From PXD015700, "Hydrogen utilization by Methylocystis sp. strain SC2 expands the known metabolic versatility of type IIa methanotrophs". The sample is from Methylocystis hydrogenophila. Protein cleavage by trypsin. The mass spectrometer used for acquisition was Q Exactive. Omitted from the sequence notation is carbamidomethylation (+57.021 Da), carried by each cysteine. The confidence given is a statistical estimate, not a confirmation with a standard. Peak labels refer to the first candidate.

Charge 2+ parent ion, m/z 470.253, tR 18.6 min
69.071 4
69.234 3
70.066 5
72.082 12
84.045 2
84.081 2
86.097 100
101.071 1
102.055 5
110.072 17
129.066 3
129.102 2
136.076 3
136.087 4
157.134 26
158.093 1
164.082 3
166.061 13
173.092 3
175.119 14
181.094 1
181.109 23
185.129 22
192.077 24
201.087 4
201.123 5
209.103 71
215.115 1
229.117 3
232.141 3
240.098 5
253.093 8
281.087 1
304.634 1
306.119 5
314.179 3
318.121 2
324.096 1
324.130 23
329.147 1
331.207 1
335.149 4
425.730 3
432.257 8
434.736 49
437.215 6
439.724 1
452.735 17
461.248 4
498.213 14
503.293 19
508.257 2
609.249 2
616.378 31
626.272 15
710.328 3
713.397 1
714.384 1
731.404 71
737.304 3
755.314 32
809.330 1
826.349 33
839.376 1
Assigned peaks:
* 86.097 = L/I immonium
* 209.103 = b2
* 731.404 = y7
* 434.736 = y8++
* 616.378 = y6
* 181.109 = a2
* 324.130 = b3
* 503.293 = y5
* 110.072 = H immonium
* 175.119 = y1
* 72.082 = V immonium
* 432.257 = y4
* 253.093 = int HD
* 437.215 = b4
* 306.119 = b3-H2O
* 201.123 = int TV
* 461.248 = parent-H2O++
* 173.092 = int AT
* 425.730 = y8-H2O++
* 232.141 = y2
* 229.117 = int DL
* 314.179 = y3-NH3
* 508.257 = b5
* 158.093 = y1-NH3
* 331.207 = y3
* 215.115 = y2-NH3
* 713.397 = y7-H2O
* 714.384 = y7-NH3
Rank 1: AHDLATVGR, probability 99%
Chemical formula: C39H66N14O13; Monoisotopic mass: 938.4934 Da; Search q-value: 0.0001; Order not fixed by the main ion series: none
Looks chimeric with: IAEQYCR (2+), giving b2 185.129, y2 335.149, y3 498.213, y4 626.272, y5 755.314, y6 826.349